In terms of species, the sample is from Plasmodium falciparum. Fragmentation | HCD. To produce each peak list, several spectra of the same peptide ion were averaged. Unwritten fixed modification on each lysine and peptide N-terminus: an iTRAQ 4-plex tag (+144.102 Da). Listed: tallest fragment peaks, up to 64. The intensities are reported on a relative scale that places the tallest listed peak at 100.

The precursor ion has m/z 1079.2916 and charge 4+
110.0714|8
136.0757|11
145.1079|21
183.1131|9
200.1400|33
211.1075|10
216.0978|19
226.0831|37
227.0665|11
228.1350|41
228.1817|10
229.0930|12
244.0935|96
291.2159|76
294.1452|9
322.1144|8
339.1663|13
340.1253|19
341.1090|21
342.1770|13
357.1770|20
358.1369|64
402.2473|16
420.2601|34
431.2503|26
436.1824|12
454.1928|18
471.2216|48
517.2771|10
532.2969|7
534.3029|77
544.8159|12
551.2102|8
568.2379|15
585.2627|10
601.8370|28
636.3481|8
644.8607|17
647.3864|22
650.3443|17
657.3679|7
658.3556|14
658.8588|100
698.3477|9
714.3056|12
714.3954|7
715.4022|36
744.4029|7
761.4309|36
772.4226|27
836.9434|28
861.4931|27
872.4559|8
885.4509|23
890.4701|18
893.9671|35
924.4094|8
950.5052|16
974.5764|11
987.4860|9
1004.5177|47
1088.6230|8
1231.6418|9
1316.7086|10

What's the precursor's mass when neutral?
That works out to 4313.137 Da: (m/z − 1.00728) × 4.

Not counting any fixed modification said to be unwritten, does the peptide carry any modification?
No modifications to list.

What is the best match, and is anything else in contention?
LSEKDINNNINENINENINENINENINENINEK, confident

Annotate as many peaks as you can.
291.2159 (y1+ +K); 420.2601 (y2+ +E); 534.3029 (y3+ +N); 647.3864 (y4+ +I); 761.4309 (y5+ +N); 890.4701 (y6+ +E); 1004.5177 (y7+ +N); 1231.6418 (y9+ +NI); 861.4931 (b5+); 431.2503 (b5++); 974.5764 (b6+ +I); 1088.6230 (b7+ +N); 544.8159 (b7++); 601.8370 (b8++ +N); 1316.7086 (b9+ +N); 658.8588 (b9++); 715.4022 (b10++ +I); 772.4226 (b11++ +N); 836.9434 (b12++ +E); 893.9671 (b13++ +N); 950.5052 (b14++ +I); 402.2473 (y2-H2O+); 517.2771 (y3-NH3+); 744.4029 (y5-NH3+); 872.4559 (y6-H2O+); 987.4860 (y7-NH3+); 650.3443 (b9-NH3++); 885.4509 (b13-NH3++); 200.1400 (int. IN-CO); 216.0978 (int. NE-CO); 226.0831 (int. NE-H2O); 228.1350 (int. IN); 229.0930 (int. NN); 244.0935 (int. NE); 339.1663 (int. INE-H2O); 340.1253 (int. NEN-H2O); 342.1770 (int. INN); 357.1770 (int. INE); 358.1369 (int. NEN); 471.2216 (int. NINE); 145.1079 (cleaved tag)

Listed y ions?
y1, y2, y3, y4, y5, y6, y7 and y9.